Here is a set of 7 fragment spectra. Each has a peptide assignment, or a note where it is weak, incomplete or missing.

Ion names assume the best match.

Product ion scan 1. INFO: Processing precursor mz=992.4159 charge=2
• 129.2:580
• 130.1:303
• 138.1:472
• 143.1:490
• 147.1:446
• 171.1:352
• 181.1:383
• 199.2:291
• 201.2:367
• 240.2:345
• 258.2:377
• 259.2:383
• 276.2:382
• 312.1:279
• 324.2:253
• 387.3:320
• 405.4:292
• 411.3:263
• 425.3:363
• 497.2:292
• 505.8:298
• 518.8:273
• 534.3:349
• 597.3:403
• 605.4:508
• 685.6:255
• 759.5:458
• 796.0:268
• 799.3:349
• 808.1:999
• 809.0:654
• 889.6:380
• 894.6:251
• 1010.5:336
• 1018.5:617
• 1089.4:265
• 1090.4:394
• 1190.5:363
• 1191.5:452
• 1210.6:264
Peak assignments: nothing assigned
Best match: no peptide assigned

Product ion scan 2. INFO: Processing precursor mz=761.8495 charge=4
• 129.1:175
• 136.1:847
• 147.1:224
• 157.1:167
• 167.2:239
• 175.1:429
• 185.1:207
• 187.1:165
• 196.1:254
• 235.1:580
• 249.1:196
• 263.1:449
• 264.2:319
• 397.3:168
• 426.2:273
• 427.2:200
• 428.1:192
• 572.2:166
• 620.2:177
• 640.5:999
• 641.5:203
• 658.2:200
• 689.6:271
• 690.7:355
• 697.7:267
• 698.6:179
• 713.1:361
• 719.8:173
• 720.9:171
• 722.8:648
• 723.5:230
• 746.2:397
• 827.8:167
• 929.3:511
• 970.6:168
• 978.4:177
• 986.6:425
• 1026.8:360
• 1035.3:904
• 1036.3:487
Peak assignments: nothing assigned
Best match: unassigned

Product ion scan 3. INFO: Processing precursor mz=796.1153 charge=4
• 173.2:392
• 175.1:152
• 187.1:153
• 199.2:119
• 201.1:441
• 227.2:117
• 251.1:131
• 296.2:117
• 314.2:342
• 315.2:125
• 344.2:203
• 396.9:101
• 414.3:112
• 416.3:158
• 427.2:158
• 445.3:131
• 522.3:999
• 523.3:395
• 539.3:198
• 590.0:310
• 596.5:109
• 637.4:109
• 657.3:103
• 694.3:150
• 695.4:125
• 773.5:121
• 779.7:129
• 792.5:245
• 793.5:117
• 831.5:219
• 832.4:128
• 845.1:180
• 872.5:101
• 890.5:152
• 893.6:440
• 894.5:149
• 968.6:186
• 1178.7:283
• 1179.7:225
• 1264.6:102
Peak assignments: nothing assigned
Best match: no peptide assigned

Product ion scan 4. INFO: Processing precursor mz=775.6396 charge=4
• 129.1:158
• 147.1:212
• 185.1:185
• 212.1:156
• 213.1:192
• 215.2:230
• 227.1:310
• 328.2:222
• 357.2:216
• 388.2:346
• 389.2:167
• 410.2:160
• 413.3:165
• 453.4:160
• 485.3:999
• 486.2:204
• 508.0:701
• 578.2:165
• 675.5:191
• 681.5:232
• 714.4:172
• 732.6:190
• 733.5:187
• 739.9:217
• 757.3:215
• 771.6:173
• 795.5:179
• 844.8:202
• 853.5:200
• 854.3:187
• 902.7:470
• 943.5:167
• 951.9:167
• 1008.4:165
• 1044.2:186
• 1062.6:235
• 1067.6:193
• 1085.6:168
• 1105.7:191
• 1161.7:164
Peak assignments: nothing assigned
Best match: unidentified

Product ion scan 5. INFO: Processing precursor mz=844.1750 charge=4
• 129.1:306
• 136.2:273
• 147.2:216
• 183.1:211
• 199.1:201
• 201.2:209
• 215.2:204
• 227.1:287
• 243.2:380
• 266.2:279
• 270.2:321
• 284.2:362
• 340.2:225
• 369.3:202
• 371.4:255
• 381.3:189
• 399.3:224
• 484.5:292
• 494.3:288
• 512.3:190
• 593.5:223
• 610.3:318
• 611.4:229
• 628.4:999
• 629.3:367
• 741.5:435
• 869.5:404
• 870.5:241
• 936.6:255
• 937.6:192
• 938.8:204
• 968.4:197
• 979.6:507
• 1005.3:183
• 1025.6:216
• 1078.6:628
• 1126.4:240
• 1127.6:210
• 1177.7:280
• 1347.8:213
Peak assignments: 147.2 y(1) +K, 284.2 y(2) +H, 199.1 y(3)++ +I, 484.5 y(4) +S, 936.6 y(8), 628.4 b(6), 741.5 b(7) +I, 371.4 b(7)++, 869.5 b(8) +Q, 968.4 b(9) +V, 1025.6 b(10) +G, 129.1 y(1)-H2O, 266.2 y(2)-H2O, 399.3 a(4), 610.3 b(12)++ or b(6)-H2O, 1126.4 y(21)-H3PO4++ or y(20)++, 629.3 b(6) M+1, 870.5 b(8) M+1, 937.6 y(8) M+1
Best match: HTSTSNIQVGPPELTAISNHVSS(ph)PLELSIHK, 50%; else HTSTSNIQVGPPELTAISNHVS(ph)SPLELSIHK, 20%; else HTSTSNIQVGPPELTAIS(ph)NHVSSPLELSIHK, 20%; else HTSTSNIQVGPPELT(ph)AISNHVSSPLELSIHK, 10%
The fragments leave the site open.

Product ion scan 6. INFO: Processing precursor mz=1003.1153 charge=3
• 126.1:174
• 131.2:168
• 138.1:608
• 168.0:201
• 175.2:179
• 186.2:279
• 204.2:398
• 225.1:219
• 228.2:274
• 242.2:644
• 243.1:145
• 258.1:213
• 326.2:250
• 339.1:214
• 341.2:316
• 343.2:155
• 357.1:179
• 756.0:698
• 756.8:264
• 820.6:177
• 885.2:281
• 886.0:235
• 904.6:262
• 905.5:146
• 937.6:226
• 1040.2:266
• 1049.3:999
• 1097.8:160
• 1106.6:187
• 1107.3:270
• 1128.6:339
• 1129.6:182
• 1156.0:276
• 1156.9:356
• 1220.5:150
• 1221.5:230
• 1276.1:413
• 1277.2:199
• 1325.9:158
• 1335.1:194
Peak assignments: nothing assigned
Best match: no peptide assigned

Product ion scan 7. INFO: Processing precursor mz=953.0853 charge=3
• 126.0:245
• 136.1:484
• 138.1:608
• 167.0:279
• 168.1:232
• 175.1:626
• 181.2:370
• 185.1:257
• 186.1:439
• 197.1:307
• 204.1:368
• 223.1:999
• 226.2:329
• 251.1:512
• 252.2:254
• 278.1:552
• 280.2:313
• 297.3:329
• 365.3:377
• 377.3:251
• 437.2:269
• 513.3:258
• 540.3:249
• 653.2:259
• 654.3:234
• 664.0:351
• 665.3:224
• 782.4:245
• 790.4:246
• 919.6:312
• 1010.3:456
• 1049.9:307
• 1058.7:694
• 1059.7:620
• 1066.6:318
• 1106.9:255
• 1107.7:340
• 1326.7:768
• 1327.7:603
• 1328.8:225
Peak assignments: 175.1 y(1) +R, 377.3 y(3) +SD, 540.3 y(4) +Y, 653.2 y(5) +I, 782.4 y(6) +E, 919.6 y(7) +H, 1066.6 y(8) +F, 1326.7 y(10) +PY, 664.0 y(10)++, 1010.3 y(16)++, 1058.7 y(17)++ +P, 1106.9 y(18)++ +P, 251.1 b(2) +SY, 365.3 b(3) +N, 223.1 a(2), 136.1 imm. Y, 1327.7 y(10) M+1
Best match: SYNVT(ph)PPPIEESHPYFHEIYSDR, 95%
Chemical formula: C127H178N31O43P
Intensity explained: 51%
Bonds covered: 13 of 22

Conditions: Species: Mus musculus. Which instrument? Orbitrap Fusion Lumos. Fragments were measured at unit resolution, so match them within 0.5 m/z.